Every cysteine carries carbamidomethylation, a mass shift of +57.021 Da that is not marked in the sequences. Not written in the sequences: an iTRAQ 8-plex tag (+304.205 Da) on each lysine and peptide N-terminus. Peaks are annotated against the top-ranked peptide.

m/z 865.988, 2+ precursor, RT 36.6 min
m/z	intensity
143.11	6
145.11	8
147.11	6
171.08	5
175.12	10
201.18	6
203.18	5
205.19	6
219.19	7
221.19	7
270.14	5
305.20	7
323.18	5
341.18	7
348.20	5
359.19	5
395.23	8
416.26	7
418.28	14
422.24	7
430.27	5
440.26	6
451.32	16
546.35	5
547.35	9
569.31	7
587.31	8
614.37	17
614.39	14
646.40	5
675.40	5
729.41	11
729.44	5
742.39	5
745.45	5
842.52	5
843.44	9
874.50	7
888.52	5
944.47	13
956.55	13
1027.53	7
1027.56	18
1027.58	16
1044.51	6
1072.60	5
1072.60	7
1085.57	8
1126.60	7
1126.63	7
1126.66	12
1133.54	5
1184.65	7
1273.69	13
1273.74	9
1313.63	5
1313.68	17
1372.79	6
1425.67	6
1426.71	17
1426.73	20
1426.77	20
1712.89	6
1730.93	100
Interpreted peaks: y1 at 175.12 | y4 at 416.26 | y8 at 843.44 | y10 at 1085.57 | y12 at 1313.68 | b2 at 547.35 | b3 at 646.40 | b5 at 888.52 | b7 at 1072.60
Call: LEVLESPQDAAVR
P(correct): 90%
PTMs: only the fixed ones
Monoisotopic mass: 1729.9517 Da
Intensity explained: 12%
Bond coverage: 7 of 12
Protein match: Non-specific serine/threonine protein kinase (TMEM132A, A0ABI7ZWD4)

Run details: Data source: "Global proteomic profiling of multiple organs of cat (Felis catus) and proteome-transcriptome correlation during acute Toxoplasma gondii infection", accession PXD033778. Sample from Felis catus. Conditions of this sample: time: 7 days post-infection. The digestion used trypsin. Mass spectrometer used: TripleTOF 5600.